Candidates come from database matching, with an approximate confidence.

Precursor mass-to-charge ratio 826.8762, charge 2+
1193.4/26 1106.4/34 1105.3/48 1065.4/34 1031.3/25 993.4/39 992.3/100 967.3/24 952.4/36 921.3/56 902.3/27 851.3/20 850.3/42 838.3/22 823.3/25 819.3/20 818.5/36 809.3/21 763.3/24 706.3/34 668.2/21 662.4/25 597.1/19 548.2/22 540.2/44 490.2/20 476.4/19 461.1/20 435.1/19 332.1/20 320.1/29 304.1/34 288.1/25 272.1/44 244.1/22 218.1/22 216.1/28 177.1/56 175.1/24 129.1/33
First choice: SEAM[Oxidation]LLAASTGEGDER - secure
Mods: oxidation on M4; Calculated mass: 1651.7359 Da; Precursor error: +1.2 ppm; Explained intensity: 43%; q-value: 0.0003; Species: Exaiptasia diaphana; Stretches of unproven order: S1-A3, G11-D14
Fragment ions:
mz,ion
175.1,y1+
288.1,b3+
304.1,y2+
435.1,b4+
461.1,y9++
548.2,b5+
662.4,y6+
763.3,y7+
850.3,y8+
851.3,y8+ 13C
921.3,y9+
992.3,y10+
993.4,y10+ 13C
1105.3,y11+
1106.4,y11+ 13C

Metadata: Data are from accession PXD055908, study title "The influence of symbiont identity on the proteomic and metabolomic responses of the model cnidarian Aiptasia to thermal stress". Sample organism: Exaiptasia diaphana. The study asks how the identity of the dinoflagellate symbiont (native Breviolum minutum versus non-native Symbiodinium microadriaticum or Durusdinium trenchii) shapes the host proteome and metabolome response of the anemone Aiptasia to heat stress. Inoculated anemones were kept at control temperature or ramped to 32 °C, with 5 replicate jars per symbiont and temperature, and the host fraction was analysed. Enzyme used for proteolysis: trypsin. Fragment spectra were generated by HCD and measured on Orbitrap Fusion Lumos. Expect fragment mass errors of up to 0.5 m/z.